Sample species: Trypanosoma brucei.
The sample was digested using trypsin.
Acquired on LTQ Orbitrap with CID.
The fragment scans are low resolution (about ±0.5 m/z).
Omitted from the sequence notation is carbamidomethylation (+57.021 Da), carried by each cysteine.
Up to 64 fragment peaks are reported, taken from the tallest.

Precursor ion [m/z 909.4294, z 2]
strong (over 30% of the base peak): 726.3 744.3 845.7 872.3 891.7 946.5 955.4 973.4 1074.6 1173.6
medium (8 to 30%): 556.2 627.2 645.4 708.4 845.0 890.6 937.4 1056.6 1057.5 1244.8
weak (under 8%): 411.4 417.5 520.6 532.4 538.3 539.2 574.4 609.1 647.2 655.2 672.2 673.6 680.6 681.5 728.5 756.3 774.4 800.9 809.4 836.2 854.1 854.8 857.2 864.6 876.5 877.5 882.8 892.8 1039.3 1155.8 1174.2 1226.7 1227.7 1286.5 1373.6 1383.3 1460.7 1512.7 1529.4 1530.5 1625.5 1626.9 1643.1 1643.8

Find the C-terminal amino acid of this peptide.
Arginine, symbol R.

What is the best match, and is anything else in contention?
GAAASSEAVQTPTDDELR
Confidence: almost certain

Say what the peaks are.
y4 = 532.4 | b7-H2O = 556.2 | b7 = 574.4 | b8-H2O = 627.2 | b8 = 645.4 | y5 = 647.2 | b9-H2O = 726.3 | b9 = 744.3 | y14²⁺ = 774.4 | y16²⁺ or y7 = 845.7 | b10 = 872.3 | y8 = 946.5 | b11-H2O = 955.4 | b11 = 973.4 | y9-H2O = 1056.6 | y9-H2O isotope = 1057.5 | y9 = 1074.6 | y10 = 1173.6 | y11-H2O = 1226.7 | y11-H2O isotope = 1227.7 | y11 = 1244.8 | b14 = 1286.5 | y13 = 1460.7 | b16-H2O = 1512.7 | b17 = 1643.8

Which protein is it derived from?
TFIIS N-terminal domain-containing protein (Tb07.22O10.480, Q57XM9), residues 49 to 66.

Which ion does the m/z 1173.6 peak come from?
Peak m/z 1173.6 -> y10: the last 10 residues (VQTPTDDELR), charge 1+.